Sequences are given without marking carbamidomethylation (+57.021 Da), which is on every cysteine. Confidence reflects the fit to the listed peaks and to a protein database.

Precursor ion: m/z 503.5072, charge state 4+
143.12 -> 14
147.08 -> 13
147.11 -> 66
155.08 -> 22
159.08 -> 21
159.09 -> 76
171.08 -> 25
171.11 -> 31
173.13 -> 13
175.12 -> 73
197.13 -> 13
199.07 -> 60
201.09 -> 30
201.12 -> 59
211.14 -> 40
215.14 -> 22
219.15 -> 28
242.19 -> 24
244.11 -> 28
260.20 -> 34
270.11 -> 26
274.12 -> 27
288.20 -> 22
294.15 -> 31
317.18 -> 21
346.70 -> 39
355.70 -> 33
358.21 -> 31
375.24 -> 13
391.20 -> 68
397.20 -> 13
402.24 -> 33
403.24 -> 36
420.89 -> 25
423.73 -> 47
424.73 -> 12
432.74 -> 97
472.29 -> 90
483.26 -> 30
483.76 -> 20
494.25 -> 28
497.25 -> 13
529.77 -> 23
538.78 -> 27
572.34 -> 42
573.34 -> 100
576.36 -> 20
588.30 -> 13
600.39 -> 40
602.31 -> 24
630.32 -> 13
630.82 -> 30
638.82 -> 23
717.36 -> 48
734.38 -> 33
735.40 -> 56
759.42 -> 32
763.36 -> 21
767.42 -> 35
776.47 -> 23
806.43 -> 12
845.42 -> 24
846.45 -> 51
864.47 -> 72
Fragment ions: 175.12 [y1 +R] | 288.20 [y2 +L] | 375.24 [y3 +S] | 472.29 [y4 +P] | 573.34 [y5 +T] | 355.70 [y6++ +H] | 767.42 [y7 +G] | 864.47 [y8 +P] | 432.74 [y8++] | 483.26 [y9++ +T] | 242.19 [b2 +KL] | 717.36 [b6] | 845.42 [b7 +Q] | 358.21 [y3-NH3] | 346.70 [y6-H2O++] | 423.73 [y8-H2O++] | 538.78 [y10-H2O++] | 638.82 [y12-NH3++] | 155.08 [internal-PG] | 173.13 [internal-LS-CO] | 201.09 [internal-AE] | 201.12 [internal-LS] | 274.12 [internal-SW] | 159.09 [imm(W)]
Peptide: KLSSWDQAETPGHTPSLR at M+1
Assignment confidence: probable, 90%
Competing matches: none close
Formula: C87H136N26O29 | Monoisotopic mass: 2008.9967 Da | Share of listed intensity explained: 48% | Protein: Splicing factor 3B subunit 1 (SF3B1, O75533) | Protein positions: 214-231 | Measured neutral mass: 2010.000 Da (M+1 peak) | Order not fixed by the main ion series: K1-L2, S3-D6, A8-E9

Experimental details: This one is from Homo sapiens. Recorded for this sample: material: lung tissue; clinical group: lung adenocarcinoma tumor; method: nanoLC-MS/MS, Q Exactive Plus, data-dependent, label-free. Digestion was done with trypsin. The data were collected using HCD fragmentation.